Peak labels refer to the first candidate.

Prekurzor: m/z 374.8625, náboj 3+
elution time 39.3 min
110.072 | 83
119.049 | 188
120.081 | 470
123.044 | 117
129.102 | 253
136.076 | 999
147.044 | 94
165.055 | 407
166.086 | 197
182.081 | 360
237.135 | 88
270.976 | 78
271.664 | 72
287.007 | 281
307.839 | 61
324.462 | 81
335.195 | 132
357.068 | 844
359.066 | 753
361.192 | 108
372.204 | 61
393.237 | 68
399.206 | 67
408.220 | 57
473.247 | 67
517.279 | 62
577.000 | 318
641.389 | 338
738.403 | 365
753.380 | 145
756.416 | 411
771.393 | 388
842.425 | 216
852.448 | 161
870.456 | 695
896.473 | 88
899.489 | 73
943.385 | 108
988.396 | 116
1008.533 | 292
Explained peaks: 110.072 is imm(H) | 136.076 is imm(Y) | 182.081 is y1 | 237.135 is b2 | 335.195 is b5(2+) | 393.237 is b3 | 738.403 is b6-H2O | 756.416 is b6 | 852.448 is b7-H2O | 870.456 is b7
Candidates:
1) VHRYLSNAY [99%]
Modifications: none
Chemical formula: C51H75N15O14
Precursor error: +3.4 ppm
Share of listed intensity explained: 34%
Cleavages seen: 6 of 8
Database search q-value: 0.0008
Organism: Homo sapiens
Observed mass: 1121.566 Da
Residues whose order the peaks leave open: V1-H2, Y4-L5

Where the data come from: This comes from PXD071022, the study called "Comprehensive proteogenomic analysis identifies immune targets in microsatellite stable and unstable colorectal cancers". The biological material was derived from Homo sapiens. Sample conditions: material: primary tumor tissue (colon); clinical group: colorectal adenocarcinoma; extract: HLA class I peptides (W6/32 immunoprecipitation). These peptides were analyzed without prior protease digestion. Instrument = Orbitrap Ascend.